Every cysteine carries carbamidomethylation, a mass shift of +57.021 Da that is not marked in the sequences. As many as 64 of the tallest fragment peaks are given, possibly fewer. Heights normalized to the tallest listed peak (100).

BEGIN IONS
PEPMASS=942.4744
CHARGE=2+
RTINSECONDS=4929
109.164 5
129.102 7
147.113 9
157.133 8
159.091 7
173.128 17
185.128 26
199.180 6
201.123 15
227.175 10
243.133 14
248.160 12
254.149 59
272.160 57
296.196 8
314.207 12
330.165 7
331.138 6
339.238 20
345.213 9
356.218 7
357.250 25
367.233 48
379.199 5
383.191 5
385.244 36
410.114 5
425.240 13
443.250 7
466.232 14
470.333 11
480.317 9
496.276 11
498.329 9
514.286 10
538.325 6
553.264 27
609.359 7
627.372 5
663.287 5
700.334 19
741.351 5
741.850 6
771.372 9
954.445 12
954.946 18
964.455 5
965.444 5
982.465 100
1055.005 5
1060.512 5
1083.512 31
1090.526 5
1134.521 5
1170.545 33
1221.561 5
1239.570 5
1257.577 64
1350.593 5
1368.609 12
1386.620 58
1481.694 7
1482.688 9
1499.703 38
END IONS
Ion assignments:
ion	m/z
y1-H2O	129.10
y1	147.11
a2	157.13
internal SI-CO	173.13
b2	185.13
internal IL-CO	199.18
internal SI	201.12
internal IL	227.18
internal LE	243.13
y2	248.16
b3-H2O	254.15
b3	272.16
internal SIL-H2O	296.20
internal SIL	314.21
internal LES	330.17
internal ILE	356.22
a4	357.25
b4-H2O	367.23
y3	379.20
b4	385.24
internal SILE	443.25
y4	466.23
a5	470.33
b5-H2O	480.32
b5	498.33
y5	553.26
b6-H2O	609.36
b6	627.37
y6	700.33
y14-H2O(2+)	741.35
y14-H2O(2+) isotope	741.85
y7	771.37
y9-H2O	964.46
y9-NH3	965.44
y9	982.47
y10	1083.51
y11	1170.55
y12-H2O	1239.57
y12	1257.58
y13-H2O	1368.61
y13	1386.62
y14-H2O	1481.69
y14-NH3	1482.69
y14	1499.70
Top candidate: LASILESSTPNAFSSMTK, 99%
Modified residues: none
Elemental formula: C81H134N20O29S
Calculated monoisotopic mass: 1882.9346 Da
Bonds covered: 15 of 17
Source protein: Pyruvate kinase (Mp_7g03280, A0AAF6BVN9)
Taxon: Marchantia polymorpha

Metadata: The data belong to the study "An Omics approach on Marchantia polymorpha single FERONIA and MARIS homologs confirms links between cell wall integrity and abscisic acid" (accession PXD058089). Organism(s): Marchantia polymorpha. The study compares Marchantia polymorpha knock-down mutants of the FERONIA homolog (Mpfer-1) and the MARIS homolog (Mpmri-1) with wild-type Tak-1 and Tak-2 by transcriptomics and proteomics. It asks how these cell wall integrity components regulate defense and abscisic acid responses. Experimental condition: run type: fraction series; material: thallus with rhizoids; pooled conditions: Tak-1, Tak-2, Mpfer-1, Mpmri-1; extract: strong cation exchange fractionation; fraction: SCX fraction 5. Proteins were subjected to digestion with trypsin. Spectra from Q Exactive Plus, fragmentation method HCD.